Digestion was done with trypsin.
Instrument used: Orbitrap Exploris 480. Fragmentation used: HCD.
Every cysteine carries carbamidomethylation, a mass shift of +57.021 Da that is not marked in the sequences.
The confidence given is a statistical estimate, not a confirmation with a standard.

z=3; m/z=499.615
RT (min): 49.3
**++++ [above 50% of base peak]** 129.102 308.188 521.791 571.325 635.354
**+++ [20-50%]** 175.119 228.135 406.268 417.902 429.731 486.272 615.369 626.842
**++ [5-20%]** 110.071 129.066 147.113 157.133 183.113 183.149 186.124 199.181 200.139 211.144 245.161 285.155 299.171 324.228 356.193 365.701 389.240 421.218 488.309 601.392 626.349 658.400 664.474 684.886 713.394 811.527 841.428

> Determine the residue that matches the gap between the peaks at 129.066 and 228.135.
Taking the difference yields 99.069, in agreement with valine (V), residue mass 99.068.

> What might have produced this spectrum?
AGVQVAIQN[Deamidated]GGGLRR (prob. 99%)

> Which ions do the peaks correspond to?
| m/z | ion |
|---|---|
| 571.325 | y11++ |
| 521.791 | y10++ |
| 635.354 | y12++ |
| 308.188 | y6++ |
| 626.842 | y12-NH3++ |
| 228.135 | b3+ |
| 486.272 | y9++ |
| 615.369 | y6+ |
| 429.731 | y8++ |
| 175.119 | y1+ |
| 200.139 | a3+ |
| 841.428 | y8-NH3+ |
| 356.193 | b4+ |
| 713.394 | y14++ |
| 421.218 | y8-NH3++ |
| 684.886 | y13++ |
| 129.066 | b2+ |
| 285.155 | int(GVQ) |
| 299.171 | int(QVA) |
| 365.701 | y7++ |

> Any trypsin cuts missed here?
Missed cleavage count: 1; located after R14.

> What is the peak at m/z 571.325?
The m/z 571.325 peak is y11++, meaning the last 11 residues (VAIQNGGGLRR), charge 2+.

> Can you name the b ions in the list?
b2, b3 and b4.